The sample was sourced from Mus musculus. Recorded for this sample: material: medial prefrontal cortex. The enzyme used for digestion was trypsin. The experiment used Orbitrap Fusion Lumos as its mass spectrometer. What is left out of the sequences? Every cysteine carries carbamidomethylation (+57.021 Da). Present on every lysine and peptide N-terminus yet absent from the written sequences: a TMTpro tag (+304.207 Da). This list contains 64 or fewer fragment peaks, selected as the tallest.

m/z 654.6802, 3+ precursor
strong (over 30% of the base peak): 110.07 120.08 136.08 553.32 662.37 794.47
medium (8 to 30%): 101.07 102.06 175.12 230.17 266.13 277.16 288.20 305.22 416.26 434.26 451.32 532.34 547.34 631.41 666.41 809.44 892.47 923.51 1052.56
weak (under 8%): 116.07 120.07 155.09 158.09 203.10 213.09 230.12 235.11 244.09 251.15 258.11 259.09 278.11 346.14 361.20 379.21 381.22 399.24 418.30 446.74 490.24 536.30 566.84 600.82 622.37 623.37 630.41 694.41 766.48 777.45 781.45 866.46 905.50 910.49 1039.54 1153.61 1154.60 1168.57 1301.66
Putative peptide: ELDFTEEQIHQIR
How sure: almost certain
Next best: none close
Calculated monoisotopic mass: 1961.0179 Da; Mass error: +0.4 ppm; Explained intensity: 78%; Backbone bonds with an ion: 12 of 12; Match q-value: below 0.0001; Protein's organism: Mus musculus; Residues whose order the peaks leave open: none
Explained peaks: 175.12 [y1], 288.20 [y2], 416.26 [y3], 553.32 [y4], 277.16 [y4²⁺], 666.41 [y5], 794.47 [y6], 923.51 [y7], 1052.56 [y8], 1153.61 [y9], 434.26 [b1], 547.34 [b2], 662.37 [b3], 809.44 [b4], 910.49 [b5], 1039.54 [b6], 1168.57 [b7], 158.09 [y1-NH3], 399.24 [y3-NH3], 536.30 [y4-NH3], 777.45 [y6-NH3], 905.50 [y7-H2O], 892.47 [b5-H2O], 781.45 [a4], 230.12 [internal EQ-CO], 251.15 [internal IH], 258.11 [internal EQ], 259.09 [internal EE], 266.13 [internal HQ], 101.07 [imm. Q], 102.06 [imm. E], 110.07 [imm. H], 120.08 [imm. F], 305.22 [cleaved tag], 1154.60 [y9 13C]